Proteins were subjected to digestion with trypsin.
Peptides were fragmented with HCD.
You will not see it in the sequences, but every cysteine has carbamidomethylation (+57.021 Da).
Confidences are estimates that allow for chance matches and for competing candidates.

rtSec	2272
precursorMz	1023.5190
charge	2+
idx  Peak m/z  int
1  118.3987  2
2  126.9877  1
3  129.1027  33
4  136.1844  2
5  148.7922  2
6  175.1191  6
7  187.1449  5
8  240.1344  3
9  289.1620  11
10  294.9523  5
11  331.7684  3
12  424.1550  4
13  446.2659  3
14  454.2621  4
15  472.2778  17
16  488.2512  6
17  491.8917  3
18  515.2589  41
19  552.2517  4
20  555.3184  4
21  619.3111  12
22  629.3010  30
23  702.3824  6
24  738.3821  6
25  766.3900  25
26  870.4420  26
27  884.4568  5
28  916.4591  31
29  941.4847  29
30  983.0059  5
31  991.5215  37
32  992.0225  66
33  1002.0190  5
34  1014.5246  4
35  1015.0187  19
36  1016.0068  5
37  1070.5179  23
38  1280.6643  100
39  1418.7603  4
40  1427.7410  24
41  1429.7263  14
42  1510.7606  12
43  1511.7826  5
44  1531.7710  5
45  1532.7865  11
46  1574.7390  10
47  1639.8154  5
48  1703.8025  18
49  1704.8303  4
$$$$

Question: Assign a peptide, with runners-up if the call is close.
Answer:
1. TLKEM[Oxidation]FPIEAGAINPENR (confidence 99%)

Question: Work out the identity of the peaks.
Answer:
175.1191,y1
187.1449,a2
289.1620,y2
424.1550,int EM[Oxidation]F
454.2621,b4-H2O
472.2778,b4
515.2589,y4
552.2517,int KEM[Oxidation]F
555.3184,b5-CH4SO
619.3111,b5
629.3010,y5
702.3824,b6-CH4SO
738.3821,a6
766.3900,b6
870.4420,y8
884.4568,y16-CH4SO++
916.4591,y16++
941.4847,y9
991.5215,precursor-CH4SO++
992.0225,precursor-CH4SO++ iso1
1014.5246,precursor-H2O++
1015.0187,precursor-NH3++
1070.5179,y10
1280.6643,y12
1427.7410,y13
1510.7606,y14-CH4SO
1531.7710,b14
1574.7390,y14
1639.8154,y15-CH4SO
1703.8025,y15

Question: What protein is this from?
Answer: Putative neutrophil cytosol factor 1B (NCF1B, A6NI72), residues 54 to 71 (other genes whose proteins hold it: 2).

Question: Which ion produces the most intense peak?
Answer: The ion y12 accounts for m/z 1280.6643: the last 12 residues (PIEAGAINPENR), charge 1+.

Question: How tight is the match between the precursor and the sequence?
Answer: The error is -0.8 ppm, given a calculated m/z of 1023.5199.

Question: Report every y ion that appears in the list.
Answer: y1, y2, y4, y5, y8, y9, y10, y12, y13, y14, y15 and y16.